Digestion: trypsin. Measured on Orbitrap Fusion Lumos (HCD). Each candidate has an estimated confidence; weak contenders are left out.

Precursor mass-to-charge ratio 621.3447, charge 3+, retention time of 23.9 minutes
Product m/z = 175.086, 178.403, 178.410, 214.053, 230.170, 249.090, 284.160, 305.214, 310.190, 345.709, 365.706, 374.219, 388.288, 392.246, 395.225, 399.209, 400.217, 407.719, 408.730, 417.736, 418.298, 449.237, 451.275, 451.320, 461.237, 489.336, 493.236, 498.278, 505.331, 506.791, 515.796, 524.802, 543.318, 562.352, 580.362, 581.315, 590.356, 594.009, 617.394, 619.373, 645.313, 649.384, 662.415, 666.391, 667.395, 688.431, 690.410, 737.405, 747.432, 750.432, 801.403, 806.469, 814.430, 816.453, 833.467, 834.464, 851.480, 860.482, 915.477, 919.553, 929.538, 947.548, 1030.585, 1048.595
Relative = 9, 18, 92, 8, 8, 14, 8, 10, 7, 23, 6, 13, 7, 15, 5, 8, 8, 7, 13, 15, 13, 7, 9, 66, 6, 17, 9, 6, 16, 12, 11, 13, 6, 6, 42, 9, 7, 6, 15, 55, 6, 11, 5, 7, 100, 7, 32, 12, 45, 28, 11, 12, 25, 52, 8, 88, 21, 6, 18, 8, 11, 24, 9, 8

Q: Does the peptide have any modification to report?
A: Yes. Modification(s): a TMTpro tag on the N-terminus, oxidation on M9 and a TMTpro tag on K12.

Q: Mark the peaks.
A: y_1 +K(+304.21) at 451.32, y_2 +E at 580.36, y_3 +S at 667.40, y_4 +M(+15.99) at 814.43, y_4++ at 407.72, y_5 +T at 915.48, b_1 +(+304.21)-S at 392.25, b_2 +L at 505.33, b_3 +N at 619.37, b_4 +A at 690.41, b_5 +G at 747.43, b_6 +S at 834.46, b_7 +L at 947.55, b_8 +T at 1048.60, y_2-H2O at 562.35, y_3-H2O at 649.38, y_4-CH4SO at 750.43, y_4-NH3++ at 399.21, y_5-CH4SO at 851.48, y_5-H2O++ at 449.24, b_6-H2O at 816.45, b_7-H2O at 929.54, b_8-H2O at 1030.59, a_4 at 662.42, a_6 at 806.47, a_7 at 919.55, int(TM(+15.99)) at 249.09, whole tag at 305.21

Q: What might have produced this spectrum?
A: (+304.21)-SLNAGSLTM(+15.99)SEK(+304.21)
Match confidence: 99%
Close rivals: none

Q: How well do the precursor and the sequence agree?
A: The m/z should be 621.3443 in theory, so the error is +0.6 ppm.

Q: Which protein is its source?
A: UTP--glucose-1-phosphate uridylyltransferase (UGP2, Q16851), residues 410 to 421.

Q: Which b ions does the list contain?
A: b1, b2, b3, b4, b5, b6, b7 and b8.

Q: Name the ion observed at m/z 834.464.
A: At m/z 834.464 the ion is b_6, which denotes the first 6 residues (SLNAGS), charge 1+.